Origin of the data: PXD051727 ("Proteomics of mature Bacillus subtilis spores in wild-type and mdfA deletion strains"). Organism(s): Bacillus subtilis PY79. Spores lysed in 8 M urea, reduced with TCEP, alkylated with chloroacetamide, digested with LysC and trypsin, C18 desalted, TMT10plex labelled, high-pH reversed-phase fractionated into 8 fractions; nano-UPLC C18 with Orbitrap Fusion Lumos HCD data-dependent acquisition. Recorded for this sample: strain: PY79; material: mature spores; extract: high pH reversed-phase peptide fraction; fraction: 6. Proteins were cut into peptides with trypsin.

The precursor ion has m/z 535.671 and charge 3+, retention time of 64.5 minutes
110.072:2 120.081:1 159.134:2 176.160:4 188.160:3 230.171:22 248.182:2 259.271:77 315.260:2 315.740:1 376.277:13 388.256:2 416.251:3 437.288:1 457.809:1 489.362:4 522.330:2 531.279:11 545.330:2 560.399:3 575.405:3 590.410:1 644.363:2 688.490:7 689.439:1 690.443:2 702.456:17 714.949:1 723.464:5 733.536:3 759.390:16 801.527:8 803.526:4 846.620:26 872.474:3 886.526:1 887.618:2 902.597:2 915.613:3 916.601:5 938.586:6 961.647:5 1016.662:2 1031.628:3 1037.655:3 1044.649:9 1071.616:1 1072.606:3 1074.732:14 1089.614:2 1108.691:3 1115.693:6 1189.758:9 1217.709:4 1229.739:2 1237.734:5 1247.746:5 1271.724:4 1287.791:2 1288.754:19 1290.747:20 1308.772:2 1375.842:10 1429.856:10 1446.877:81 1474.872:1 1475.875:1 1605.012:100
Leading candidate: (tmt)-WDIDIK(tmt)K(tmt)
ID confidence: 50%
Alternative assignments: (tmt)-WDIDLK(tmt)K(tmt), probability 50%
Peak labels under the best match: 230.171: tag ion; 376.277: y1; 388.256: a1; 416.251: b1; 531.279: b2; 644.363: b3; 733.536: y2; 759.390: b4; 846.620: y3; 872.474: b5; 961.647: y4; 1074.732: y5; 1189.758: y6; 1229.739: b6; 1605.012: p